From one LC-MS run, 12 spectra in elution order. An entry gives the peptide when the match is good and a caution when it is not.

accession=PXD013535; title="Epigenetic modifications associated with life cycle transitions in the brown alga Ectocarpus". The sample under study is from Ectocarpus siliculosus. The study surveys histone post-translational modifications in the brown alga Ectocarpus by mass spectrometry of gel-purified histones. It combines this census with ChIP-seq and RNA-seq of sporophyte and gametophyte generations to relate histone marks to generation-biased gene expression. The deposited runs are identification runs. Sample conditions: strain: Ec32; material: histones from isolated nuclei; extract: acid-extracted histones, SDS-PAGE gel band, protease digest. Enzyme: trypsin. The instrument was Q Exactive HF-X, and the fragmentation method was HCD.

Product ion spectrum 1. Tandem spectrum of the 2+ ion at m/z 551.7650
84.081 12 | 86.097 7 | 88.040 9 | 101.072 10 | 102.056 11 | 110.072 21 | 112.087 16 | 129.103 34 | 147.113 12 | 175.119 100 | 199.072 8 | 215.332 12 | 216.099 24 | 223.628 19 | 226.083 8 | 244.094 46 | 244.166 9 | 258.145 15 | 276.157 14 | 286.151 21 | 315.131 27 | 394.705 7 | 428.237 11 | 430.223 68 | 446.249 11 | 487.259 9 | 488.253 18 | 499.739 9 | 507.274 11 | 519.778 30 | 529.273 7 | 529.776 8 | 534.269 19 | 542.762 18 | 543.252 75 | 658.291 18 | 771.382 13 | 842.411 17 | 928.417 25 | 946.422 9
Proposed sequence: NEALNDRDR
How sure: leaning
Peak identities:
84.081 12 ? | 86.097 7 imm(L/I) | 88.040 9 imm(D) | 101.072 10 ? | 102.056 11 imm(E) | 110.072 21 ? | 112.087 16 imm(R-17) | 129.103 34 ? | 147.113 12 ? | 175.119 100 y1 | 199.072 8 ? | 215.332 12 ? | 216.099 24 a2 | 223.628 19 ? | 226.083 8 b2-18 | 244.094 46 b2 | 244.166 9 ? | 258.145 15 ? | 276.157 14 ? | 286.151 21 ? | 315.131 27 b3 | 394.705 7 y6(2+) | 428.237 11 y3-18 | 430.223 68 y7(2+) | 446.249 11 y3 | 487.259 9 ? | 488.253 18 ? | 499.739 9 ? | 507.274 11 ? | 519.778 30 ? | 529.273 7 ? | 529.776 8 ? | 534.269 19 ? | 542.762 18 p-18(2+) | 543.252 75 p-17(2+) | 658.291 18 y5-17 | 771.382 13 y6-17 | 842.411 17 y7-17 | 928.417 25 b8 | 946.422 9 ?

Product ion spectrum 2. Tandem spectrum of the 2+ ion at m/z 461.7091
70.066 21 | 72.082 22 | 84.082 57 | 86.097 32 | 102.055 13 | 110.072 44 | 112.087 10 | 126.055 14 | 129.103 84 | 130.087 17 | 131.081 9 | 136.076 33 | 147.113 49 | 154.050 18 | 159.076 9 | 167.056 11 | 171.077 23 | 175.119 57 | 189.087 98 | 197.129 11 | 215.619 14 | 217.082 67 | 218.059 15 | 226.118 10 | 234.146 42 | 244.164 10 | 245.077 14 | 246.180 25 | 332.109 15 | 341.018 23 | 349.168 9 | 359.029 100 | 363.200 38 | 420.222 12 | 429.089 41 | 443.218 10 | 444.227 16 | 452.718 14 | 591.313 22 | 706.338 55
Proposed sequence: SEDEVTSR
How sure: tentative
Peak identities:
70.066 21 ? | 72.082 22 imm(V) | 84.082 57 ? | 86.097 32 ? | 102.055 13 imm(E) | 110.072 44 ? | 112.087 10 imm(R-17) | 126.055 14 ? | 129.103 84 ? | 130.087 17 ? | 131.081 9 ? | 136.076 33 ? | 147.113 49 ? | 154.050 18 ? | 159.076 9 ? | 167.056 11 ? | 171.077 23 ? | 175.119 57 y1 | 189.087 98 a2 | 197.129 11 ? | 215.619 14 ? | 217.082 67 b2 | 218.059 15 ? | 226.118 10 ? | 234.146 42 ? | 244.164 10 ? | 245.077 14 ? | 246.180 25 ? | 332.109 15 b3 | 341.018 23 ? | 349.168 9 ? | 359.029 100 ? | 363.200 38 y3 | 420.222 12 ? | 429.089 41 ? | 443.218 10 ? | 444.227 16 ? | 452.718 14 ? | 591.313 22 y5 | 706.338 55 y6

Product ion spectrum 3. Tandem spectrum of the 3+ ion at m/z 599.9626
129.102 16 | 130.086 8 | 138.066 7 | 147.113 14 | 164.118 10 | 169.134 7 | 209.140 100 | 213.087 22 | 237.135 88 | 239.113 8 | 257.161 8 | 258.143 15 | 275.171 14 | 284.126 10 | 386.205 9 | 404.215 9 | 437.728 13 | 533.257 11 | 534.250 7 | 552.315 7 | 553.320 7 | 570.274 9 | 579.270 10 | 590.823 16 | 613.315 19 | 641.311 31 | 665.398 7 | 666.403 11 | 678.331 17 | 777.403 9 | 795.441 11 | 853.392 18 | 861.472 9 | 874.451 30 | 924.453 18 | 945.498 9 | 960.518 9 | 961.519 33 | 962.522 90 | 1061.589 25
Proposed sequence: unidentified
A peptide near this m/z would explain some peaks: HVTTLIEEQK (2+), giving 147.113 y1, 237.135 b2, 275.171 y2, 404.215 y3, 533.257 y4, 552.315 b5, 665.398 b6, 961.519 y8

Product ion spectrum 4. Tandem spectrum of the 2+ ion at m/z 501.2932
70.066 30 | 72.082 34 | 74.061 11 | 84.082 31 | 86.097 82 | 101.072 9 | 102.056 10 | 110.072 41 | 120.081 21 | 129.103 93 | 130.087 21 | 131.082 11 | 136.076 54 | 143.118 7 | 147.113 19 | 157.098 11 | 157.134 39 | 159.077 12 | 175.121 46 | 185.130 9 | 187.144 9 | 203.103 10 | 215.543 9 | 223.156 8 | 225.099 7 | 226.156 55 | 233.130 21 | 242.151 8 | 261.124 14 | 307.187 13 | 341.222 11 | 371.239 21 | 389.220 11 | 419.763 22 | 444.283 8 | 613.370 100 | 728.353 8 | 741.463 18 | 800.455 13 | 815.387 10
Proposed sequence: YPKPLIDR
How sure: tentative
Peak identities:
70.066 30 imm(P) | 72.082 34 ? | 74.061 11 ? | 84.082 31 imm(K-17) | 86.097 82 imm(L/I) | 101.072 9 ? | 102.056 10 ? | 110.072 41 ? | 120.081 21 ? | 129.103 93 ? | 130.087 21 ? | 131.082 11 ? | 136.076 54 imm(Y) | 143.118 7 ? | 147.113 19 ? | 157.098 11 ? | 157.134 39 ? | 159.077 12 ? | 175.121 46 y1 | 185.130 9 ? | 187.144 9 ? | 203.103 10 ? | 215.543 9 ? | 223.156 8 ? | 225.099 7 ? | 226.156 55 internal PK | 233.130 21 a2 | 242.151 8 ? | 261.124 14 b2 | 307.187 13 y5(2+) | 341.222 11 ? | 371.239 21 y6(2+) | 389.220 11 b3 | 419.763 22 y7(2+) | 444.283 8 ? | 613.370 100 y5 | 728.353 8 ? | 741.463 18 y6 | 800.455 13 ? | 815.387 10 ?

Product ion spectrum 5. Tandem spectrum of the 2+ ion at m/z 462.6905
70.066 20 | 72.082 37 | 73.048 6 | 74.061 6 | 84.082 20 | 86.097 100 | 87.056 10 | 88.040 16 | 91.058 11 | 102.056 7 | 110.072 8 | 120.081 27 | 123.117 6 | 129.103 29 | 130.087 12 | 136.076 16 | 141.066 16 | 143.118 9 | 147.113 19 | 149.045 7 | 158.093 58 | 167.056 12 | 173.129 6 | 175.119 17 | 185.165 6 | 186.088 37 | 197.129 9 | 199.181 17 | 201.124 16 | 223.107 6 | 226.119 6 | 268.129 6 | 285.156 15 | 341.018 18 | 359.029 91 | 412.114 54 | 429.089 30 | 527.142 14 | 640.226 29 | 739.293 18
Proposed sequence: no peptide assigned

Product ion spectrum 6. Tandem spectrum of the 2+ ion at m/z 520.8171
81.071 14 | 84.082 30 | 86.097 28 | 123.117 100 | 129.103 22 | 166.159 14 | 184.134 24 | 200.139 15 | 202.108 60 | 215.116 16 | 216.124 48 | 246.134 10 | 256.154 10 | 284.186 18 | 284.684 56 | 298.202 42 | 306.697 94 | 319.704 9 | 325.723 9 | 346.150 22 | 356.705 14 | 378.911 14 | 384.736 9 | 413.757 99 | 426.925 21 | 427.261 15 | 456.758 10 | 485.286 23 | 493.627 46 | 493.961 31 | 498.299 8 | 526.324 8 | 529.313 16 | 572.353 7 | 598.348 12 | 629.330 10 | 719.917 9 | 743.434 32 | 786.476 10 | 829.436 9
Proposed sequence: no reliable match

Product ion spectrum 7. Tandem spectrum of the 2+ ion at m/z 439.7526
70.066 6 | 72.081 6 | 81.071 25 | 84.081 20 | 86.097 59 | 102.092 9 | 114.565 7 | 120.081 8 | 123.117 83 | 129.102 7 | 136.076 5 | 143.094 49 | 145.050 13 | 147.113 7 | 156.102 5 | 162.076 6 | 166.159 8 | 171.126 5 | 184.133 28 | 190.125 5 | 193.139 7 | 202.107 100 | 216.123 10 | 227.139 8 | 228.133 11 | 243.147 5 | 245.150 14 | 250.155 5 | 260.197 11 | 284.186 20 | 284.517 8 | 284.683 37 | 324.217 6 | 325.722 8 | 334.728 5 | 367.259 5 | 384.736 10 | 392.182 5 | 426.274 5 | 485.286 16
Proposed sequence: unassigned

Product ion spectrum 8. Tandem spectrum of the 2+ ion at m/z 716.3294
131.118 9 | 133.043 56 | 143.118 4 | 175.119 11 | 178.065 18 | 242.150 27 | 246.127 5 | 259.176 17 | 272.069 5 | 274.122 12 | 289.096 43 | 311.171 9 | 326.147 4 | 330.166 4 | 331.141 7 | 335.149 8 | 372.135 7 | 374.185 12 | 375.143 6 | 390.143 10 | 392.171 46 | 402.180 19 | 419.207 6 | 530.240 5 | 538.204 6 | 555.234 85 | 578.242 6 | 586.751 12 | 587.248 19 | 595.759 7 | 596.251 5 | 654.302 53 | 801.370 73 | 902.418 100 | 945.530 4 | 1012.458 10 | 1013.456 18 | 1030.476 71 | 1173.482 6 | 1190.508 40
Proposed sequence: none found

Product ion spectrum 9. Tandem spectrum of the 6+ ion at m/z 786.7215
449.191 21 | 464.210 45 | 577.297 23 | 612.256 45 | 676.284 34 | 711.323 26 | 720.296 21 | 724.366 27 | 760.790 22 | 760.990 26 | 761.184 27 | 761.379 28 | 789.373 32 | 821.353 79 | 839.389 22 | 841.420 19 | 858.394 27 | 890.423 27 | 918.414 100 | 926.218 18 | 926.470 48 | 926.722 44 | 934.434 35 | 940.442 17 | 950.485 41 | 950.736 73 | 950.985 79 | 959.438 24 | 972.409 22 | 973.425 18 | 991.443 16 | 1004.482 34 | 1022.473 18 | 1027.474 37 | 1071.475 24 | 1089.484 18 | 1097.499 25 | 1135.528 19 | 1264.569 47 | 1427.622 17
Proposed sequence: no peptide assigned
A peptide near this m/z would explain some peaks: IYGAHVAEYMEYLTEEDEAK (3+), giving 821.353 y7, 841.420 b8, 934.434 y8, 1004.482 b9, 1097.499 y9, 1135.528 b10, 1264.569 b11, 1427.622 b12

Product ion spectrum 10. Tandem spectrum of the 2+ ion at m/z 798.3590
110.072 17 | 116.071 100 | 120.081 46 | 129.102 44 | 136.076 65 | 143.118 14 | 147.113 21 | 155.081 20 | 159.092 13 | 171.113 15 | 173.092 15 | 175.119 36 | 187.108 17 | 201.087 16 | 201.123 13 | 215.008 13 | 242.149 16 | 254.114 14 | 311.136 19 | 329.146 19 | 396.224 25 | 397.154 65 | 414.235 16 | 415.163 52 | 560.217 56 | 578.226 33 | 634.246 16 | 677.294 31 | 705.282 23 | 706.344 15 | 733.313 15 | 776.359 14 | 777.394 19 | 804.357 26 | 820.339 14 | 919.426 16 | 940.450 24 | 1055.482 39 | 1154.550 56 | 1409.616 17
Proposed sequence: none found
A peptide near this m/z would explain some peaks: EAAGIVDYATGMLER (2+), giving 175.119 y1, 201.087 b2, 329.146 b4, 777.394 y7, 940.450 y8, 1055.482 y9, 1154.550 y10

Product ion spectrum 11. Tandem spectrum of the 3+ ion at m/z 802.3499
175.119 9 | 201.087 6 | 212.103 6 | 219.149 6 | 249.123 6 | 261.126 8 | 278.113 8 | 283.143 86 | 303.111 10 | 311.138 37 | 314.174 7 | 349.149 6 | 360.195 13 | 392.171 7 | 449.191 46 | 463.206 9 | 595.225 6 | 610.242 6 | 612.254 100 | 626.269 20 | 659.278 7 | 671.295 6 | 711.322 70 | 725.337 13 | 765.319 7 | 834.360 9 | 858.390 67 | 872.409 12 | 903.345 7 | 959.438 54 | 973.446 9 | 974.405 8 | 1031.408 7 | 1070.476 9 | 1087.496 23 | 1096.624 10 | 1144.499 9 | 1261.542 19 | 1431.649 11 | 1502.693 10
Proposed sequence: RDNNETSDSIEIGNNDNNNNR
How sure: tentative
Peak identities:
175.119 9 y1 | 201.087 6 ? | 212.103 6 ? | 219.149 6 ? | 249.123 6 ? | 261.126 8 ? | 278.113 8 ? | 283.143 86 ? | 303.111 10 ? | 311.138 37 ? | 314.174 7 ? | 349.149 6 ? | 360.195 13 ? | 392.171 7 ? | 449.191 46 ? | 463.206 9 ? | 595.225 6 ? | 610.242 6 ? | 612.254 100 ? | 626.269 20 ? | 659.278 7 ? | 671.295 6 ? | 711.322 70 ? | 725.337 13 ? | 765.319 7 ? | 834.360 9 ? | 858.390 67 ? | 872.409 12 ? | 903.345 7 ? | 959.438 54 ? | 973.446 9 ? | 974.405 8 y8 | 1031.408 7 y9 | 1070.476 9 ? | 1087.496 23 ? | 1096.624 10 ? | 1144.499 9 y10 | 1261.542 19 b11 | 1431.649 11 b13 | 1502.693 10 ?

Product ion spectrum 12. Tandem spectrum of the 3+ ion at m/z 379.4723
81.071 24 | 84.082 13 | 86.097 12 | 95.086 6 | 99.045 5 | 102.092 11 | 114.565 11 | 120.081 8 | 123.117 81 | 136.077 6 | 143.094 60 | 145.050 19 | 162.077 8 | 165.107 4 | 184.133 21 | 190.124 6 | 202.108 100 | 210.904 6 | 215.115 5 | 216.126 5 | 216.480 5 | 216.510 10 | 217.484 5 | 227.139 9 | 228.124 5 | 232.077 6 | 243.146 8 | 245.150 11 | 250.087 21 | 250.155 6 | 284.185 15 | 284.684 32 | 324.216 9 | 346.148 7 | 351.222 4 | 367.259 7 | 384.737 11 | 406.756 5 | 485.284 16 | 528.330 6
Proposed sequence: no reliable match